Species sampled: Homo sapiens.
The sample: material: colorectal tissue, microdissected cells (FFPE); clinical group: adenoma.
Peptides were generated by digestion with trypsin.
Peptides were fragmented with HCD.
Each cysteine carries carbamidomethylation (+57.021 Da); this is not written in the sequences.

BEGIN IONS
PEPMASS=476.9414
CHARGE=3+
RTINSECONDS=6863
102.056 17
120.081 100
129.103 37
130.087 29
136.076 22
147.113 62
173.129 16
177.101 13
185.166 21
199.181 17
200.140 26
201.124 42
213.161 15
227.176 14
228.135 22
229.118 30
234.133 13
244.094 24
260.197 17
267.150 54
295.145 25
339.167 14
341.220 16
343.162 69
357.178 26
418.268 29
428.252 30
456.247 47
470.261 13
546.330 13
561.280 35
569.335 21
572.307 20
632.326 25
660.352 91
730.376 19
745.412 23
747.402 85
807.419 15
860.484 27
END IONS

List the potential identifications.
VENLLLSNQGTIK - 0.99

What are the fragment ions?
147.113 -> y1, 260.197 -> y2, 418.268 -> y4, 546.330 -> y5, 747.402 -> y7, 860.484 -> y8, 229.118 -> b2, 343.162 -> b3, 456.247 -> b4, 569.335 -> b5, 129.103 -> y1-18, 130.087 -> y1-17, 730.376 -> y7-17, 201.124 -> a2, 428.252 -> a4, 339.167 -> int ENL-18, 341.220 -> int NLL, 357.178 -> int ENL, 470.261 -> int ENLL, 102.056 -> Imm-E